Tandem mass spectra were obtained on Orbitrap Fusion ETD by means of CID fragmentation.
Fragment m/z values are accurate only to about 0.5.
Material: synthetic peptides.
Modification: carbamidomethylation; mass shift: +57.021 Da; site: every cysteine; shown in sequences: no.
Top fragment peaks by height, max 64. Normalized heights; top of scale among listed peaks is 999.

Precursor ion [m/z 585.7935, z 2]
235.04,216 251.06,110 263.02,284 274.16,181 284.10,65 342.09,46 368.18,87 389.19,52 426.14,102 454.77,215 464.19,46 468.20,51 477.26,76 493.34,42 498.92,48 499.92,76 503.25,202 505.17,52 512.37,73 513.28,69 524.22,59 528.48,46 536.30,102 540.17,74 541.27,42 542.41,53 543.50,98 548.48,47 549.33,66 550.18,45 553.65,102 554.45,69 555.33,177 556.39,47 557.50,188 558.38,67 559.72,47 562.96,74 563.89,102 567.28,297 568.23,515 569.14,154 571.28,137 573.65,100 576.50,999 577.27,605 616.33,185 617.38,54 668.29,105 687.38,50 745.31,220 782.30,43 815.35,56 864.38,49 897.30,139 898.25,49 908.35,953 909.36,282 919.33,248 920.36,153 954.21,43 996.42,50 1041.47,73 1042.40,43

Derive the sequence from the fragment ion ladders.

With m/z 585.7935 and charge 2+, the precursor has a neutral mass of 1169.572 Da.

y fragments, read from the C-terminus, starting with one water and one proton (19.018):
y2 274.16: +255.14 = maybe R + V; order not shown
y3 389.19: +115.03 = D
y4 503.25: +114.06 = N
y5 616.33: +113.08 = L/I
y6 745.31: +128.98 = E
y7 908.35: +163.04 = Y
Mass difference, last y ion to MH+: 262.23 = maybe D + F, or D + M(+15.99), or M + M, or V + Y; order not shown

b series (read from the N-terminus; start 1.007, a proton):
b2 263.02: +262.01 = maybe D + F, or D + M(+15.99), or M + M, or V + Y; order not shown
b3 426.14: +163.12 = Y
b4 555.33: +129.19 = E
b5 668.29: +112.96 = L/I
b6 782.30: +114.01 = N
b7 897.30: +115.00 = D
b8 996.42: +99.12 = V
The whole peptide (MH+ - H2O) lies 156.15 above the last b ion, matching R

From these steps alone: {262.01}YELNDVR. Leu and Ile weigh the same, so both are written L.

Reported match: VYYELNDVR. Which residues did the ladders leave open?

VY weighs 262.132, for the gap of 262.01.
Whole peptide: calculated 1169.572 Da, measured 1169.572.

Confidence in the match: 0.99
Ion assignments:
mz,ion
235.04,a2+
263.02,b2+
274.16,y2+
389.19,y3+
426.14,b3+
454.77,y7++
503.25,y4+
536.30,y8++
555.33,b4+
556.39,b4+ 13C
576.50,p-H2O++
616.33,y5+
617.38,y5+ 13C
668.29,b5+
745.31,y6+
782.30,b6+
897.30,b7+
898.25,b7+ 13C
908.35,y7+
909.36,y7+ 13C
996.42,b8+